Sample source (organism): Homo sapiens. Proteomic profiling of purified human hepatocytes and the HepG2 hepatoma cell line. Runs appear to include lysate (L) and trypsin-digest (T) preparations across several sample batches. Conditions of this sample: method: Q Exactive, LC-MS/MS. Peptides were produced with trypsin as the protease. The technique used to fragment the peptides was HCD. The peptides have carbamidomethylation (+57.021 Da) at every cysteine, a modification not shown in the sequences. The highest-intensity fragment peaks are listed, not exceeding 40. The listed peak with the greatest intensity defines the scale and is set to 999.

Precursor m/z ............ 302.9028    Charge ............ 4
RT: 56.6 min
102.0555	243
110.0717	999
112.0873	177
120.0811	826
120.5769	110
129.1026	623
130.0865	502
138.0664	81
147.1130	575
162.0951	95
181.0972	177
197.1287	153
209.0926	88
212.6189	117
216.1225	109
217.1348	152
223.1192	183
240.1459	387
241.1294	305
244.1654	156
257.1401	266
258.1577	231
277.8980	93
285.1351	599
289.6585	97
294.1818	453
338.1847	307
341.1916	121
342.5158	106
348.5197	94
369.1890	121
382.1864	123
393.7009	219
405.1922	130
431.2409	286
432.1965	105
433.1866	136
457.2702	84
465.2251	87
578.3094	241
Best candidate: TRM(ox)EPFHFK
Estimated probability: 99%
PTMs: oxidation on M3
Precursor error: +1.1 ppm
Backbone bonds with an ion: 7 of 8
Protein's organism: Homo sapiens
Residues the ladder does not order: T1-R2
Matched peaks: 110.0717: immonium H; 120.0811: immonium F; 129.1026: y1-H2O; 285.1351: FH internal; 147.1130: y1; 130.0865: y1-NH3; 294.1818: y2; 240.1459: b2-H2O; 338.1847: y5²⁺; 241.1294: b2-NH3; 431.2409: y3; 257.1401: FH-CO internal; 102.0555: immonium E; 578.3094: y4; 258.1577: b2; 393.7009: y6-H2O²⁺; 112.0873: immonium R-NH3; 433.1866: RM(ox)E internal; 405.1922: b3; 382.1864: PFH internal; 341.1916: b3-CH4SO; 120.5769: b2-H2O²⁺; 216.1225: y3²⁺; 289.6585: y4²⁺